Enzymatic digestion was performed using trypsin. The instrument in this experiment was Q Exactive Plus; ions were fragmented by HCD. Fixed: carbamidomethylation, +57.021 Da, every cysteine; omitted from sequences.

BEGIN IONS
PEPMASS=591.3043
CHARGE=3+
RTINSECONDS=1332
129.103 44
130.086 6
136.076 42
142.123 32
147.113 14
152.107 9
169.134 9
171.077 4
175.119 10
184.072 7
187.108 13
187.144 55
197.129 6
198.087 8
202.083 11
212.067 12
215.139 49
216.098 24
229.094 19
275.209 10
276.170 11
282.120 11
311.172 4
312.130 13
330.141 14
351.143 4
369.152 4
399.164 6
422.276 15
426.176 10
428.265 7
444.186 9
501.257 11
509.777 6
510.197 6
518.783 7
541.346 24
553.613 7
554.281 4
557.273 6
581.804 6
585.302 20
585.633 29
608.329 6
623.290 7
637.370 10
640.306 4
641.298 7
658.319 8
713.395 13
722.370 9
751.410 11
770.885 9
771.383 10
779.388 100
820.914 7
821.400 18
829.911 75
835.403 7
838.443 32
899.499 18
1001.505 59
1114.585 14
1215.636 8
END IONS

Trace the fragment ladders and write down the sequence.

The precursor ion (m/z 591.3043, charge 3+) has a neutral mass of 1770.891 Da.

y series, reading in from the C-terminus, initial value water plus a proton (19.018):
y1 147.113: +128.095 = K
y2 275.209: +128.096 = K
y3 422.276: +147.067 = F
y5 637.370: +215.094 = a gap (could be N + T, or Q + S, in either order)
y6 751.410: +114.040 = N
y7 838.443: +87.033 = S
y8 1001.505: +163.062 = Y
y9 1114.585: +113.080 = L/I
y10 1215.636: +101.051 = T
Spacing between the final y ion and MH+: 556.26 = an unresolved gap

b series read N-terminus first; origin at a proton (1.007):
b2 215.139: +214.132 = a gap (could be L/I + T, in either order)
b? 557.273: +342.134 = an unresolved gap
b? 658.319: +101.046 = T

Combined: [gap 214.132][gap 342.134]TLYSN[gap 215.094]FKK. These steps give only the mass of each gap. I and L are not distinguished.

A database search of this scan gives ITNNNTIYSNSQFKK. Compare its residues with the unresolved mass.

214.132 Da is IT, whose residues add up to 214.132.
342.134 Da is NNN, whose residues add up to 342.129.
215.094 Da is SQ, whose residues add up to 215.091.
Peptide mass: 1770.890 Da (calculated).

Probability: 0.99
Interpreted peaks: 129.103 -> y1-H2O | 130.086 -> y1-NH3 | 136.076 -> immonium Y | 147.113 -> y1 | 184.072 -> internal SN-H2O | 187.144 -> a2 | 197.129 -> b2-H2O | 198.087 -> internal TN-H2O | 202.083 -> internal SN | 215.139 -> b2 | 216.098 -> internal TN | 229.094 -> internal NN | 275.209 -> y2 | 276.170 -> internal FK | 311.172 -> b3-H2O | 312.130 -> internal TNN-H2O | 330.141 -> internal TNN | 422.276 -> y3 | 444.186 -> internal TNNN | 501.257 -> y8++ | 553.613 -> y14+++ | 557.273 -> b5 | 585.302 -> prec-H2O+++ | 585.633 -> prec-NH3+++ | 608.329 -> y10++ | 637.370 -> y5 | 640.306 -> b6-H2O | 641.298 -> b6-NH3 | 658.319 -> b6 | 722.370 -> y12++ | 751.410 -> y6 | 770.885 -> y13-NH3++ | 771.383 -> y13-NH3++ isotope | 779.388 -> y13++ | 820.914 -> y14-H2O++ | 829.911 -> y14++ | 838.443 -> y7 | 1001.505 -> y8 | 1114.585 -> y9 | 1215.636 -> y10